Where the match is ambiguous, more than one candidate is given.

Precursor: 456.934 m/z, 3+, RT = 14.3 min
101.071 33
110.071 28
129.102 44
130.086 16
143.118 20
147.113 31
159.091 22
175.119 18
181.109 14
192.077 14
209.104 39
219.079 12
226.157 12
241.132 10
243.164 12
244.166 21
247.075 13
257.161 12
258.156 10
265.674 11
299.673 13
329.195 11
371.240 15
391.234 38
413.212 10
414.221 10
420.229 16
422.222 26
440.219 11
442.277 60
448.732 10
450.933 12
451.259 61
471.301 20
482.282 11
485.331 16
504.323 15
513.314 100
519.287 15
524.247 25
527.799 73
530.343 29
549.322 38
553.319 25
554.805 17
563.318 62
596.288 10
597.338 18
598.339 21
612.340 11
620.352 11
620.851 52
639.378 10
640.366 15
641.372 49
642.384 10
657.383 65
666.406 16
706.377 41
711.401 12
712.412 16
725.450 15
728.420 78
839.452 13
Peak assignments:
mz,ion
147.113,y_1 +K
244.166,y_2 +P
471.301,y_4 +RA
657.383,y_5 +W
329.195,y_5^2
728.420,y_6 +A
258.156,b_2 +TR
371.240,b_3 +L
442.277,b_4 +A
513.314,b_5 +A
257.161,b_5^2
641.372,b_6 +Q
712.412,b_7 +A
527.799,b_9^2 +WR
563.318,b_10^2 +A
129.102,y_1-18
130.086,y_1-17
226.157,y_2-18
711.401,y_6-17
839.452,y_7-17
420.229,y_7-17^2
241.132,b_2-17
519.287,b_9-17^2
554.805,b_10-17^2
450.933,p-18^3
451.259,p-17^3
101.071,Q immonium
159.091,W immonium
Peptide call: TRLAAQAWRAPK, firm
Modifications: none | Formula: C61H101N21O15 | Calculated monoisotopic mass: 1367.7786 Da | Matched intensity: 57% | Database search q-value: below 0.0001 | From protein: Large ribosomal subunit protein bL32 (rpmF, B2UMG0) | Residues: 15-26 | Protein's organism: Akkermansia muciniphila | Neutral mass: 1367.780 Da

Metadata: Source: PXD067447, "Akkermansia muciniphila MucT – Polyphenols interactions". The sample comes from Akkermansia muciniphila ATCC BAA-835. Recorded for this sample: strain: MucT (ATCC BAA-835); material: cells; medium: basal medium; treatment: vehicle control; time: 21 h. Peptides were produced with trypsin as the protease. Instrument: Orbitrap Exploris 480; fragmentation: HCD.